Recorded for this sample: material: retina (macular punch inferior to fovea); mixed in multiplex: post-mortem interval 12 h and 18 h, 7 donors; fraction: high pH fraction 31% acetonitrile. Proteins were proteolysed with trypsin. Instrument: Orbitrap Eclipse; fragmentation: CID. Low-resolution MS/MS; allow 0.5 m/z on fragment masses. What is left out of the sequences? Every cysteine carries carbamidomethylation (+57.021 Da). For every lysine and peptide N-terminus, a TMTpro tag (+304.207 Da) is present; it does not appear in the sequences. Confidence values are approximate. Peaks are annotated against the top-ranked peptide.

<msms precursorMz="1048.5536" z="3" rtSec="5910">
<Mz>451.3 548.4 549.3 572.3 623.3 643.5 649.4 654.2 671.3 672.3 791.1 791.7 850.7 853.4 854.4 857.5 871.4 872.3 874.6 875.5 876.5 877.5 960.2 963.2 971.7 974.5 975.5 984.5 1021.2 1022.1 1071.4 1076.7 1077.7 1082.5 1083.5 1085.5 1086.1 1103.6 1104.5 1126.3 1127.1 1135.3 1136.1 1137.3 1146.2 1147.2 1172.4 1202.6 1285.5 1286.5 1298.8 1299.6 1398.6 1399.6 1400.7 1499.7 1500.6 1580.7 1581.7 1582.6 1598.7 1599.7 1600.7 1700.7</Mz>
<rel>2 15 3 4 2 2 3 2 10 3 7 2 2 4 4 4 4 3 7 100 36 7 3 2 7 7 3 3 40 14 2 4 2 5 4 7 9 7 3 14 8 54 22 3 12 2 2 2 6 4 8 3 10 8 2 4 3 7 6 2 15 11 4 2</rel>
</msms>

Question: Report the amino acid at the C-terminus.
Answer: Lysine (K).

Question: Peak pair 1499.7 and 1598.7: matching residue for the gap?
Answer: With a residue mass of 99.1, valine (V) matches the gap of 99.0.

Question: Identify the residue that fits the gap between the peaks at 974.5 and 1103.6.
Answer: They sit 129.1 apart, and that matches glutamate (E) (residue mass 129.0).

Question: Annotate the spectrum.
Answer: y1 at 451.3; y2 at 548.4; y2 iso1 at 549.3; y3 at 649.4; y5-H2O at 857.5; y5 at 875.5; y5 iso1 at 876.5; b15++ at 971.7; y6 at 974.5; y6 iso1 at 975.5; b16++ at 1021.2; b7 at 1071.4; b17-H2O++ at 1076.7; y7 at 1103.6; y7 iso1 at 1104.5; b18-H2O++ at 1126.3; b18++ at 1135.3; b8 at 1172.4; y8 at 1202.6; b9 at 1285.5; b9 iso1 at 1286.5; b10 at 1398.6; b10 iso1 at 1399.6; b11 at 1499.7; b11 iso1 at 1500.6; b12 at 1598.7; b12 iso1 at 1599.7

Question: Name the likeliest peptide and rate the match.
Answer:
* DSSSMMQTLLTVTQNVEVPETPK [99%]

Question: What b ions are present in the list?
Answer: b7, b8, b9, b10, b11, b12, b15, b16 and b18.

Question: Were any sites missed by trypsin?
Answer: None were missed.